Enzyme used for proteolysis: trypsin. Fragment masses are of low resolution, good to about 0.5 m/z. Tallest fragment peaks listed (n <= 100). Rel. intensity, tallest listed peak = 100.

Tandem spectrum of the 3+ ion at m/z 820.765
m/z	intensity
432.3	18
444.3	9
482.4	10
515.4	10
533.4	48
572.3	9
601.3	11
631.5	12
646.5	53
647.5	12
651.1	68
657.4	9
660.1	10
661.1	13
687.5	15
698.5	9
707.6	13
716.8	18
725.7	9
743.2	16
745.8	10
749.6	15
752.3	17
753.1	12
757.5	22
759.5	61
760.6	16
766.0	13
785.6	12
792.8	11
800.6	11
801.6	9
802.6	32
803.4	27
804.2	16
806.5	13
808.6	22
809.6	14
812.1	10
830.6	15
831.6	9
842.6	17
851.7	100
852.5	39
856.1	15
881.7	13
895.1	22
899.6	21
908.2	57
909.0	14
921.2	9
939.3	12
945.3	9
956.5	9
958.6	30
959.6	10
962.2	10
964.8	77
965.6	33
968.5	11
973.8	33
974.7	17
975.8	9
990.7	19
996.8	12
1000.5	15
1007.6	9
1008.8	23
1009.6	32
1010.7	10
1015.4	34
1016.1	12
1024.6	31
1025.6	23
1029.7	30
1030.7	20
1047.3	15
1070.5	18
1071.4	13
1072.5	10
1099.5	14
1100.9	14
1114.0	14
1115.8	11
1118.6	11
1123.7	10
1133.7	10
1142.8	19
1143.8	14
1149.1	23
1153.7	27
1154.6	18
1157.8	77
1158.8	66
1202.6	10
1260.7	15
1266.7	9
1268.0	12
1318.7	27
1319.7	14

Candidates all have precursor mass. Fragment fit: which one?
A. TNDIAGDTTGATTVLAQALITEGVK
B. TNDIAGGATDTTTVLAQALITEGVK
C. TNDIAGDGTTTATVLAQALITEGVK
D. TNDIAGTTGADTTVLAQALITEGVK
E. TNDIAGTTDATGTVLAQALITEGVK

Answer C: TNDIAGDGTTTATVLAQALITEGVK. b and y ion matches: 18 for A, 17 for B, 21 for C, 17 for D and 16 for E.

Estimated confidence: very strong
Annotation:
432.3,y(4)+
533.4,y(5)+
646.5,y(6)+
759.5,y(7)+
830.6,y(8)+
958.6,y(9)+
1029.7,y(10)+
1142.8,y(11)+
808.6,y(16)++
945.3,y(19)++
973.8,y(20)++
444.3,b(4)+
572.3,b(6)+
1118.6,b(12)+
1318.7,b(14)+
660.1,b(14)++
851.7,b(18)++
908.2,b(19)++
964.8,b(20)++
1015.4,b(21)++
1157.8,b(24)++
651.1,b(14)-H2O++
707.6,y(14)++ or b(15)-H2O++
647.5,y(6)+ iso1
760.6,y(7)+ iso1
831.6,y(8)+ iso1
959.6,y(9)+ iso1
1030.7,y(10)+ iso1
1143.8,y(11)+ iso1
1319.7,b(14)+ iso1